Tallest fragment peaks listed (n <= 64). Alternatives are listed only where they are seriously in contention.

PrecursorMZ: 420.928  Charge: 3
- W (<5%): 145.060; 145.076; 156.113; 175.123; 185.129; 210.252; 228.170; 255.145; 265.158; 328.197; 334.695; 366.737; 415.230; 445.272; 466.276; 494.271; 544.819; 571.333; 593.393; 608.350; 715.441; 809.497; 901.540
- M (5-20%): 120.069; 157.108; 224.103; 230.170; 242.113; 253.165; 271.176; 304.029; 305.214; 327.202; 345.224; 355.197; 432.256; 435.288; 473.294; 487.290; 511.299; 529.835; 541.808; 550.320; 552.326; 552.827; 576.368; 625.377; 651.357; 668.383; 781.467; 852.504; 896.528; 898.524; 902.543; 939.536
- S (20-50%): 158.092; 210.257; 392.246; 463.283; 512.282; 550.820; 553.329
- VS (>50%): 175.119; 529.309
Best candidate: (+304.21)-SALRPSGLR
Estimated probability: 99%
Mods: a TMTpro tag on the N-terminus
Calculated monoisotopic mass: 1259.7635 Da
Share of listed intensity explained: 63%
Residues the ladder does not order: none
Fragment matches: 175.119 y1 | 345.224 y3 | 432.256 y4 | 529.309 y5 | 265.158 y5 2+ | 392.246 b1 | 463.283 b2 | 576.368 b3 | 366.737 b4 2+ | 487.290 b7 2+ | 157.108 y1-H2O | 158.092 y1-NH3 | 271.176 y2-NH3 | 328.197 y3-NH3 | 415.230 y4-NH3 | 511.299 y5-H2O | 512.282 y5-NH3 | 668.383 y6-NH3 | 334.695 y6-NH3 2+ | 781.467 y7-NH3 | 852.504 y8-NH3 | 445.272 b2-H2O | 715.441 b4-NH3 | 435.288 a2 | 145.060 int(SG) | 185.129 int(AL) | 224.103 int(PSG-H2O) | 242.113 int(PSG) | 355.197 int(PSGL) | 305.214 whole tag

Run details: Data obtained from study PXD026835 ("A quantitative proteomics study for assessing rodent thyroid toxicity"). The biological material was derived from Rattus norvegicus. Sample details: strain: Wistar (RjHan:WI), male; material: liver; fraction: 2. Enzyme: trypsin. Mass spectrometer: Q Exactive HF. Fragmentation method: HCD.